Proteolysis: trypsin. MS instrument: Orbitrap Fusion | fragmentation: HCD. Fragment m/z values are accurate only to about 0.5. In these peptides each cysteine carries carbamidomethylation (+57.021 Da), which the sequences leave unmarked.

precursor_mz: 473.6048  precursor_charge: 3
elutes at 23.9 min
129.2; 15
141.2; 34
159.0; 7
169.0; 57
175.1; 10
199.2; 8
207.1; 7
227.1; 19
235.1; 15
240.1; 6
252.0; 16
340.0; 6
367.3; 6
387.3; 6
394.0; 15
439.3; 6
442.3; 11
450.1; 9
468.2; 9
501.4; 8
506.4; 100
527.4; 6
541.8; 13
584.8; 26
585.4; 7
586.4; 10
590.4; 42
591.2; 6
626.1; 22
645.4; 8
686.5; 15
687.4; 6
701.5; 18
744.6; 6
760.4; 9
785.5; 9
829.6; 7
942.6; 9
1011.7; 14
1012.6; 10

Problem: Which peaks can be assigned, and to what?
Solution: 129.2 y_1-H2O, 141.2 a_2, 169.0 b_2, 240.1 b_3, 367.3 b_8²⁺, 450.1 y_14³⁺, 501.4 y_5, 506.4 y_10²⁺, 541.8 y_11²⁺, 586.4 b_13²⁺, 590.4 y_12²⁺, 626.1 y_13²⁺, 686.5 y_7, 687.4 y_7+i, 785.5 y_8, 1011.7 y_10, 1012.6 y_10+i

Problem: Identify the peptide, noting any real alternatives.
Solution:
1. APAPAPEVGKGPVTK - 0.99

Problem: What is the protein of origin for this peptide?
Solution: SH3b domain-containing protein (KEC54_02025, A0A1P8QL16), residues 32 to 46.

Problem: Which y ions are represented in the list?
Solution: y5, y7, y8, y10, y11, y12, y13 and y14.

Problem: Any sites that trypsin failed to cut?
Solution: The chain stayed uncut after K10, which makes 1.

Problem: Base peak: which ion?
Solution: m/z 506.4 is assigned as y_10²⁺, that is, the last 10 residues (PEVGKGPVTK), charge 2+.